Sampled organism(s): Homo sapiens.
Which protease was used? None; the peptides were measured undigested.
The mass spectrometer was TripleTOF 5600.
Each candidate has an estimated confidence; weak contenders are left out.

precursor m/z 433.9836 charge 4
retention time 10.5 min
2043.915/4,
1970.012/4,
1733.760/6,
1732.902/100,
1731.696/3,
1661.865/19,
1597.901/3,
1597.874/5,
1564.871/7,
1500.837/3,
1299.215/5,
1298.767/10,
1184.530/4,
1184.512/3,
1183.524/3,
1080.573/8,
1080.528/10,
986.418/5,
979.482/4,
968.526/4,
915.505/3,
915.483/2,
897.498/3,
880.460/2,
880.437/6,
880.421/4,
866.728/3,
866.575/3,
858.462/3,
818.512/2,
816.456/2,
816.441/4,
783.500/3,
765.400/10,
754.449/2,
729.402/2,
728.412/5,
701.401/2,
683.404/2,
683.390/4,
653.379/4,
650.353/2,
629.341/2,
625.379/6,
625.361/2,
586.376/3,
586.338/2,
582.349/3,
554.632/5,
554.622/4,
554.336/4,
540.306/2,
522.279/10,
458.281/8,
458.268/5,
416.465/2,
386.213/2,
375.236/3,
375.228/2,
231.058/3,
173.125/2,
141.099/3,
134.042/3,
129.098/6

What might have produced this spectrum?
APNRTITVDDKM[Oxidation]SLR
Estimated confidence: very strong

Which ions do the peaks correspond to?
141.099 -> a2, 375.236 -> y3, 458.281 -> y4-CH4SO, 522.279 -> y4, 540.306 -> b5, 554.622 -> y14(3+), 586.376 -> y5-CH4SO, 625.379 -> a6, 650.353 -> y5, 653.379 -> b6, 683.390 -> internal-PNRTIT, 701.401 -> y6-CH4SO, 754.449 -> b7, 765.400 -> y6, 880.421 -> y7, 915.505 -> y8-CH4SO, 968.526 -> b9, 979.482 -> y8, 1080.528 -> y9, 1500.837 -> y13-CH4SO, 1564.871 -> y13, 1597.874 -> y14-CH4SO, 1661.865 -> y14, 1732.902 -> precursor

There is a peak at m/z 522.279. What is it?
m/z: 522.279 | Ion: y4 | Description: the last 4 residues (MSLR), charge 1+